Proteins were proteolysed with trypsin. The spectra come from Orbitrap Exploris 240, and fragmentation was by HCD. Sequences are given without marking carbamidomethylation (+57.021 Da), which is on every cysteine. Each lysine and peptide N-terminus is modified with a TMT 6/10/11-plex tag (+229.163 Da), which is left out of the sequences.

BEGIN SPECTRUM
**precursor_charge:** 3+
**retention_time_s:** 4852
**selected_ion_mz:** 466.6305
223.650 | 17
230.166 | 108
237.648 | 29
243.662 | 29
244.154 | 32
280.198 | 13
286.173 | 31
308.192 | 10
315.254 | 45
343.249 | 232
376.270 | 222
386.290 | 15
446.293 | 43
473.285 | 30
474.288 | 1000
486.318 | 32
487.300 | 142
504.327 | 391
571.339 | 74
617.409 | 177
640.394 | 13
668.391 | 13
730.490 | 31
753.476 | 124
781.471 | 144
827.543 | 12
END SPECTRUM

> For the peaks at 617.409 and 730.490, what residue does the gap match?
The spacing comes out at 113.081. That corresponds to leucine or isoleucine (L/I), residue mass 113.084.

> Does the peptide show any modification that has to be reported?
None.

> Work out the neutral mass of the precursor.
1396.870 Da, which is the difference m/z − 1.00728 multiplied by 3.

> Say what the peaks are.
| m/z | ion |
|---|---|
| 376.270 | y1 +K |
| 504.327 | y2 +Q |
| 617.409 | y3 +I |
| 730.490 | y4 +L |
| 827.543 | y5 +P |
| 343.249 | b1 +L |
| 474.288 | b2 +M |
| 571.339 | b3 +P |
| 668.391 | b4 +P |
| 781.471 | b5 +L |
| 486.318 | y2-18 |
| 487.300 | y2-17 |
| 244.154 | y2-17^2 |
| 315.254 | a1 |
| 446.293 | a2 |
| 640.394 | a4 |
| 753.476 | a5 |
| 308.192 | int PPL |
| 230.166 | whole tag |

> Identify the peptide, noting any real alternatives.
1) LMPPLIQK | 0.99

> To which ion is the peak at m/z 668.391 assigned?
Peak at m/z 668.391, assigned b4: the first 4 residues (LMPP), charge 1+.

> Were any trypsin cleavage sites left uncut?
It has none.

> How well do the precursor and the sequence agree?
The calculated value is m/z 466.6367, and the resulting error is -13.2 ppm.

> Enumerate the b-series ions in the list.
b1, b2, b3, b4 and b5.